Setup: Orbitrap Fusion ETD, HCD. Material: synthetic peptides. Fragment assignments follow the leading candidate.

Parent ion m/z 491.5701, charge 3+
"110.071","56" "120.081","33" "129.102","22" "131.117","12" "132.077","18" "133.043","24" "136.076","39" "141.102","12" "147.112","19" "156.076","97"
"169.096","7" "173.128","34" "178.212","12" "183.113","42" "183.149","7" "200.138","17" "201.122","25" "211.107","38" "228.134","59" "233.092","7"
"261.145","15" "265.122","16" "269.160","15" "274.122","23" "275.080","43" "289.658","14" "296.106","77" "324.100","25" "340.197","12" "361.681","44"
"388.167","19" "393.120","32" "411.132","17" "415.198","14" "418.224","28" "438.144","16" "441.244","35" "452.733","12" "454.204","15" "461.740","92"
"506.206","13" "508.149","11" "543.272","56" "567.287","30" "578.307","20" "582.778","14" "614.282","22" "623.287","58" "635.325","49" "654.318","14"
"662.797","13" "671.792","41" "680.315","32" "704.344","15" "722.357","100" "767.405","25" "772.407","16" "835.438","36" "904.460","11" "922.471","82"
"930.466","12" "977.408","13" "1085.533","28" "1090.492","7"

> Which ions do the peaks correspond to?
110.071 is imm H | 133.043 is imm C(cam) | 136.076 is imm Y | 156.076 is y(1) | 173.128 is int SL-CO | 183.113 is int SL-H2O | 200.138 is a(2) | 201.122 is int SL | 211.107 is b(2)-NH3 | 228.134 is b(2) | 269.160 is y(2) | 275.080 is int NC(cam) | 289.658 is y(5)(2+) | 296.106 is int C(cam)Y-CO | 324.100 is int C(cam)Y | 340.197 is y(3) | 361.681 is y(7)(2+) | 388.167 is b(3) | 393.120 is int C(cam)YS-H2O | 411.132 is int C(cam)YS | 418.224 is y(8)(2+) | 438.144 is int NC(cam)Y | 441.244 is y(4) | 452.733 is y(9)-H2O(2+) | 461.740 is y(9)(2+) | 543.272 is y(10)(2+) | 578.307 is y(5) | 614.282 is y(11)-H2O(2+) | 623.287 is y(11)(2+) | 635.325 is y(6) | 671.792 is y(12)-NH3(2+) | 680.315 is y(12)(2+) | 704.344 is y(7)-H2O | 722.357 is y(7) | 835.438 is y(8) | 904.460 is y(9)-H2O | 922.471 is y(9) | 1085.533 is y(10)

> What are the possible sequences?
1) LNC(cam)YSLSGHTALH | 0.99

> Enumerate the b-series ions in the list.
b2 and b3.

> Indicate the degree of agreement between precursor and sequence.
Error in ppm: +0.5 (calculated m/z 491.5699).

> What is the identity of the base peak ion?
The identity of the m/z 722.357 peak is y(7): the last 7 residues (SGHTALH), charge 1+.